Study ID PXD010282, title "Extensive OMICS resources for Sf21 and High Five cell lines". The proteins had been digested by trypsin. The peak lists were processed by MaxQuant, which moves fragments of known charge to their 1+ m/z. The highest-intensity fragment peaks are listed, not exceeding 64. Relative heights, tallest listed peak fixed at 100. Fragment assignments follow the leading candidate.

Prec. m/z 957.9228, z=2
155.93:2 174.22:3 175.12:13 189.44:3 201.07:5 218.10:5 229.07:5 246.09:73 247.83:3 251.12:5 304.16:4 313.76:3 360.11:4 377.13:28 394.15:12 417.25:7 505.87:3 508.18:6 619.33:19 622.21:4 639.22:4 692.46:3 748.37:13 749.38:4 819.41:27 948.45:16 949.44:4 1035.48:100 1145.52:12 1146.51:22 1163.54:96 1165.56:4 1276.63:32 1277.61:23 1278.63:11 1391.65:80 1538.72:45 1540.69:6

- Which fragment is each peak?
  y1 175.12
a2 218.10
b2-NH3 229.07
b2 246.09
y2 304.16
b3-NH3 360.11
b3 377.13
int MFD 394.15
y3 417.25
y5 619.33
b5-NH3 622.21
b5 639.22
y6 748.37
y7 819.41
y8 948.45
y9 1035.48
y10-H2O 1145.52
y10-NH3 1146.51
y10 1163.54
y11 1276.63
y12 1391.65
y13 1538.72

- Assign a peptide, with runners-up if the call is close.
  MNMFDIQSEAEAMLER
Assignment confidence: near certain, 99%
Other candidates: none found

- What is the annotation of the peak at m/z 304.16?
  At m/z 304.16 the ion is y2, which denotes the last 2 residues (ER), charge 1+.

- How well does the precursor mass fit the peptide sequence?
  Since the calculated m/z is 957.9234, the error works out to -0.6 ppm.

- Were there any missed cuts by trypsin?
  None present.